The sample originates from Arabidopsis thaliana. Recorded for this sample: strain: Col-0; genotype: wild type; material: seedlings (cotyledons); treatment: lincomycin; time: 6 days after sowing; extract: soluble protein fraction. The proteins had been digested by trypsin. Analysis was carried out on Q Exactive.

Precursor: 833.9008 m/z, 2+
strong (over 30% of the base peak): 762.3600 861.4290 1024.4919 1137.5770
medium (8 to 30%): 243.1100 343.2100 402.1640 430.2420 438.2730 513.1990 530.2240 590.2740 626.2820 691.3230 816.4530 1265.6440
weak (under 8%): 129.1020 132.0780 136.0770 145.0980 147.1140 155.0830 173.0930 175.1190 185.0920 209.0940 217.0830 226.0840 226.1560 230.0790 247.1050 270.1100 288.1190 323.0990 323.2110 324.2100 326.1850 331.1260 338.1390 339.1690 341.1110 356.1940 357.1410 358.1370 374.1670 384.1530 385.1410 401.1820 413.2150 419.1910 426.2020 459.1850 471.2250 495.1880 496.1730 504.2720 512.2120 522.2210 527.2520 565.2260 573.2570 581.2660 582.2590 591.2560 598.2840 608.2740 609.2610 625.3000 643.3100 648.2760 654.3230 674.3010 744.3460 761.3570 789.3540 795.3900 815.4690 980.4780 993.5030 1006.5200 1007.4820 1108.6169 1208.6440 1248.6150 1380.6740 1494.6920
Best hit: ATDNQLYVATC(cam)SPAR - high
Modified residues: carbamidomethylation on C11
Chemical formula: C69H111N21O25S
Theoretical neutral mass: 1665.7781 Da
Error: +5.4 ppm
Bond coverage: 12 of 14
Precursor neutral mass: 1665.787 Da
Order not fixed by the main ion series: A1-T2, P13-A14
Assignments:
136.0770	imm(Y)
145.0980	a2
155.0830	b2-H2O
173.0930	b2
175.1190	y1
185.0920	int. SP
217.0830	int. TD
230.0790	int. DN
243.1100	int. NQ
270.1100	b3-H2O
288.1190	b3
326.1850	y3-NH3
331.1260	int. TDN
343.2100	y3
356.1940	int. NQL
358.1370	int. DNQ
374.1670	a4
384.1530	b4-H2O
385.1410	b4-NH3
402.1640	b4
413.2150	y4-NH3
430.2420	y4
459.1850	int. TDNQ
471.2250	int. DNQL
512.2120	b5-H2O
513.1990	b5-NH3
530.2240	b5
590.2740	y5
625.3000	b6-H2O
626.2820	b6-NH3
643.3100	b6
674.3010	y6-NH3
691.3230	y6
744.3460	y7-H2O
762.3600	y7
861.4290	y8
1024.4919	y9
1137.5770	y10
1248.6150	y11-NH3
1265.6440	y11